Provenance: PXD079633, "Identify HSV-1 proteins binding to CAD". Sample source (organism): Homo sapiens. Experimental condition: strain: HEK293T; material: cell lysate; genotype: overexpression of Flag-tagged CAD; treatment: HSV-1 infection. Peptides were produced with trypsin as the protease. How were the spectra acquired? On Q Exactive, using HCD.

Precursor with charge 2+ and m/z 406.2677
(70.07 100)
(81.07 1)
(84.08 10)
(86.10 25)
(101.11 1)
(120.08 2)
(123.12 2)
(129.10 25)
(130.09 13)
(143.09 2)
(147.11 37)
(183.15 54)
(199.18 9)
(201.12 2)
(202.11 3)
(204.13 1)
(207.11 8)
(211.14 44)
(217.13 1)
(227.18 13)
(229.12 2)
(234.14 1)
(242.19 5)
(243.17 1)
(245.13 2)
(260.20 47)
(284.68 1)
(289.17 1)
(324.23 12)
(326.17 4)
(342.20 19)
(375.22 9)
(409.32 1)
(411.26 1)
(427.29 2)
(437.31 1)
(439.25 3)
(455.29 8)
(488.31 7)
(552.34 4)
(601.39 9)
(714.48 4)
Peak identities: {"70.07": "imm P", "84.08": "imm K-NH3", "86.10": "imm L/I", "101.11": "imm K", "129.10": "y1-H2O", "130.09": "y1-NH3", "147.11": "y1", "183.15": "a2", "199.18": "int(LI-CO)", "201.12": "int(ID-CO)", "211.14": "b2", "227.18": "int(LI)", "229.12": "int(ID)", "242.19": "y2-H2O", "243.17": "y2-NH3", "260.20": "y2", "324.23": "b3", "342.20": "int(IID)", "375.22": "y3", "409.32": "a4", "437.31": "b4", "455.29": "int(LIID)", "488.31": "y4", "552.34": "b5", "601.39": "y5", "714.48": "y6"}
Suggested sequence: PLIIDIK
Confidence in the match: 99%
Elemental formula: C39H70N8O10
Monoisotopic mass: 810.5215 Da
Precursor mass error: -0.8 ppm
Explained intensity: 93%
Bonds covered: 6 of 6
Neutral mass: 810.521 Da
Peptide ends: one end was not made by the enzyme